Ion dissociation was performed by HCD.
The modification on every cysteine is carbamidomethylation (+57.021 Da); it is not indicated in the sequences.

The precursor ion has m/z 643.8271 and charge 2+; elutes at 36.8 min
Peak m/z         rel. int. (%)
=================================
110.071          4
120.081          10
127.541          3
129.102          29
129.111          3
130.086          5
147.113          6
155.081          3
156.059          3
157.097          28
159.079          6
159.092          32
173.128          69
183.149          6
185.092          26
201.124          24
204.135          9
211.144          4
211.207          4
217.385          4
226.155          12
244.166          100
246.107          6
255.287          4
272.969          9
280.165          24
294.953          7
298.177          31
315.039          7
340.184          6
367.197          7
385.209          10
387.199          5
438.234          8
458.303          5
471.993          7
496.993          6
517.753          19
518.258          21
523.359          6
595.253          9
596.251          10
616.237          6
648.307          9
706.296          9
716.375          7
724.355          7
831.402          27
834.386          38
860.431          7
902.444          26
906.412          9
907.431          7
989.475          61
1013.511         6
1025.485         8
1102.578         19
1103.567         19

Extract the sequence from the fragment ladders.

For the precursor at m/z 643.8271 in charge state 2+, the neutral mass is 1285.640 Da.

y ions: C-terminus first, starting mass water plus a proton (19.018):
y1 147.113: +128.095 = K
y2 244.166: +97.053 = P
y4 458.303: +214.137 = a gap, perhaps L/I + T
y6 716.375: +258.072 = maybe E + E
y7 831.402: +115.027 = D
y8 902.444: +71.042 = A
y9 989.475: +87.031 = S
y10 1102.578: +113.103 = L/I
Last y ion to MH+: 184.07 = a gap, perhaps P + S

Stepping through the b ions from the N-terminus, beginning from a proton (1.007):
b2 185.092: +184.085 = a gap, perhaps P + S
b3 298.177: +113.085 = L/I
b4 385.209: +87.032 = S

These singly charged ions give only part of the sequence: {184.085}LSAD{258.072}{214.137}PK. Each L may be isoleucine.

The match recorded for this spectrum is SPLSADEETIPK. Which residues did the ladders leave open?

184.085 Da is SP, whose residues add up to 184.085.
258.072 Da is EE, whose residues add up to 258.085.
214.137 Da is TI, whose residues add up to 214.132.
Peptide mass: 1285.640 Da (calculated).

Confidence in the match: near certain
What each peak is:
y1 147.113
y2 244.166
y4 458.303
y6 716.375
y7 831.402
y8 902.444
y9 989.475
y10 1102.578
b2 185.092
b3 298.177
b4 385.209
y1-H2O 129.102
y1-NH3 130.086
y2-H2O 226.155
b3-H2O 280.165
b4-H2O 367.197
b5-H2O 438.234
b10-H2O 1025.485
a2 157.097
int. LS-CO 173.128
int. PL-CO 183.149
int. LS 201.124
int. PL 211.144